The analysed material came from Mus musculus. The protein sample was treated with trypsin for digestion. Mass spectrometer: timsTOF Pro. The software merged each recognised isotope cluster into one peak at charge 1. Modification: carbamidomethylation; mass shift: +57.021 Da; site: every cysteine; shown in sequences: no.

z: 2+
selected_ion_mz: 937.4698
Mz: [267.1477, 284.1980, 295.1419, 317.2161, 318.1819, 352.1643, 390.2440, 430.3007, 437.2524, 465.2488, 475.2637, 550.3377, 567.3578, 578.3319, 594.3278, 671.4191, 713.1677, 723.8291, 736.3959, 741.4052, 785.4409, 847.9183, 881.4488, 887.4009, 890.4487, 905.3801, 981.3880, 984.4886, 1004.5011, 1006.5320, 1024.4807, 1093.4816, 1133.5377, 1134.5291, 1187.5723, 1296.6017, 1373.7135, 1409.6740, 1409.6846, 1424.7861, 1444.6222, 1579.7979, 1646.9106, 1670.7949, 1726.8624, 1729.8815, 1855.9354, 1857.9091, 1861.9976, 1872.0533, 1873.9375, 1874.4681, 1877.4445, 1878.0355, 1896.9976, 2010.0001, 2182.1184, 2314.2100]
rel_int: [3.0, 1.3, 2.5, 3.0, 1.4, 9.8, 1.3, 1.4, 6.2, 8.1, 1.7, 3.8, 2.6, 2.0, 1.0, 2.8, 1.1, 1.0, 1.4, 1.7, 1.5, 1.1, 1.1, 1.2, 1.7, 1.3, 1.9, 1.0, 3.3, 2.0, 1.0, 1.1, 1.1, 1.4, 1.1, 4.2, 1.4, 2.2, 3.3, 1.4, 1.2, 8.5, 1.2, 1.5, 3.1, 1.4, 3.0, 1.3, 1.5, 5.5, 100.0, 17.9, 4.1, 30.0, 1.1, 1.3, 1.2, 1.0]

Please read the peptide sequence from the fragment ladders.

Since the precursor at m/z 937.4698 has charge 2+, its neutral mass is 1872.925 Da.

Reading the y ions from the C-terminus, with water plus a proton (19.018) as the start:
y? 317.2161: +298.1983 = a gap of unknown composition
y? 430.3007: +113.0846 = L/I
y? 567.3578: +137.0571 = H
y? 890.4487: +323.0909 = maybe C(+57.02) + Y; order not shown
y? 1004.5011: +114.0524 = N
y? 1133.5377: +129.0366 = E
y? 1296.6017: +163.0640 = Y
y? 1409.6846: +113.0829 = L/I
y? 1579.7979: +170.1133 = maybe A + V, or G + L/I; order not shown
y? 1726.8624: +147.0645 = F
MH+ minus the last y ion: 147.07 = F

Beginning at a proton (1.007), read the b ions from the N-terminus:
b2 295.1419: +294.1346 = a mass that would fit F + F
b3 352.1643: +57.0224 = G
b4 465.2488: +113.0845 = L/I
b5 578.3319: +113.0831 = L/I
b6 741.4052: +163.0733 = Y
b8 984.4886: +243.0834 = maybe D + Q, or E + N, or G + W; order not shown
b? 1444.6222: +460.1336 = a gap of unknown composition
b? 1670.7949: +226.1727 = a mass that would fit L/I + L/I
Last b -> MH+ - H2O (whole peptide): 185.13 = maybe G + K; order not shown

b 1670.7949 plus y 317.2161 differs from the neutral mass plus two protons by 113.07 = L/I

Reading, N- to C-terminus: FFGLLYEN{323.0909}HLL{185.13} (unresolved stretches are given as masses). Each L may be isoleucine.

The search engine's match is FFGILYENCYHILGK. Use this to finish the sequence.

- C[Carbamidomethyl]Y: calculated 323.094, observed 323.0909
- GK: calculated 185.116, observed 185.13
Its calculated mass is 1872.923 Da, and the precursor gives 1872.925.

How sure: 99%
Interpreted peaks:
ion	m/z
a2	267.1477
internal GIL	284.1980
b2	295.1419
y3	317.2161
internal FGI	318.1819
b3	352.1643
y4	430.3007
a4	437.2524
b4	465.2488
y5-NH3	550.3377
y5	567.3578
b5	578.3319
b6	741.4052
y7	890.4487
b8	984.4886
y8	1004.5011
y9	1133.5377
y10	1296.6017
y11	1409.6846
b11	1444.6222
y13	1579.7979
b13	1670.7949
y14	1726.8624